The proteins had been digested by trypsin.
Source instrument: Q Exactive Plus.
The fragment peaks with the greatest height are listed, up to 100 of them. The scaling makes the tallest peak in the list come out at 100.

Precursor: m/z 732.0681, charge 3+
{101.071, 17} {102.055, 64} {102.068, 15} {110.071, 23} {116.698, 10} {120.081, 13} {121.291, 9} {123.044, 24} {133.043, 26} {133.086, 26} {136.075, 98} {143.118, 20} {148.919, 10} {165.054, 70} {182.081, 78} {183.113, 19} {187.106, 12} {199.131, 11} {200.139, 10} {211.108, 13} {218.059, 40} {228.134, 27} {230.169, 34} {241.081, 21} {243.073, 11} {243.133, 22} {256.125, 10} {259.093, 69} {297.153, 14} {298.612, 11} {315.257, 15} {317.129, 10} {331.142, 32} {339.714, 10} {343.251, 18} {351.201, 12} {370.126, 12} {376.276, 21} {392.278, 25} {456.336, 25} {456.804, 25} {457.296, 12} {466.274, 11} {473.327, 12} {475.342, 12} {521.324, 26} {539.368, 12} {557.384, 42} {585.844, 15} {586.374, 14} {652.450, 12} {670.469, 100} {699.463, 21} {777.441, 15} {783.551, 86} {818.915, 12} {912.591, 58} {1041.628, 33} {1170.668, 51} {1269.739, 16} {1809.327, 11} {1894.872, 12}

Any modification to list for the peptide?
Yes: a TMT 6/10/11-plex tag on the N-terminus and carbamidomethylation on C14.

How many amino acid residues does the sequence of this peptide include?
17 residues long.

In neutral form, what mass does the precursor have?
Result 2193.182 Da; calc: (m/z − 1.00728) × 3.

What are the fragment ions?
immonium Q: 101.071
immonium E: 102.055
immonium C(cam): 133.043
immonium Y: 136.075
y1: 182.081
intact tag: 230.169
a1: 315.257
internal VC(cam)G: 317.129
internal C(cam)GL: 331.142
b1: 343.251
b2: 456.336
b3-H2O: 539.368
b3: 557.384
b4-H2O: 652.450
b4: 670.469
b5: 783.551
b6: 912.591
b7: 1041.628
b8: 1170.668
b9: 1269.739

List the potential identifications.
1) (tmt)-IITILEEEVQVSVC(cam)GLY (confidence 0.99)